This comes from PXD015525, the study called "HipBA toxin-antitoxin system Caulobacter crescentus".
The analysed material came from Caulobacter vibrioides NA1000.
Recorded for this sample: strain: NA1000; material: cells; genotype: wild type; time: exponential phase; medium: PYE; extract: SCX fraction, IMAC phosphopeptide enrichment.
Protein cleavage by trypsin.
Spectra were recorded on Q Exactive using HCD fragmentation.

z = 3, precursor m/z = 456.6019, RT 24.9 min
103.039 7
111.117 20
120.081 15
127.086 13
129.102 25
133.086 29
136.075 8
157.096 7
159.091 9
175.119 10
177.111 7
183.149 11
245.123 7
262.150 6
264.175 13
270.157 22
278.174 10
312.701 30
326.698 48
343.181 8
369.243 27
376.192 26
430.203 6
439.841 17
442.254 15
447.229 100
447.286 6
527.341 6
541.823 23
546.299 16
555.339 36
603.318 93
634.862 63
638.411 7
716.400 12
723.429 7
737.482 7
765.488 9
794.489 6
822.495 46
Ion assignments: 175.119 [y1] | 262.150 [y2] | 376.192 [y3] | 447.229 [y4] | 546.299 [y5] | 603.318 [y6] | 716.400 [y7] | 541.823 [y10 2+] | 634.862 [y11 2+] | 442.254 [b3] | 555.339 [b4] | 278.174 [b4 2+] | 326.698 [b5 2+] | 822.495 [b7] | 245.123 [y2-NH3] | 430.203 [y4-NH3] | 527.341 [a4] | 129.102 [GV-CO internal] | 157.096 [GV internal] | 159.091 [Imm-W]
Sequence: VWRLPLGVANSR, 99%
Modifications: none
Molecular formula: C62H102N20O15
Monoisotopic mass: 1366.7834 Da
Bonds covered: 11 of 11
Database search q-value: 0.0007
Taxon: Caulobacter vibrioides
Order taken from the database: none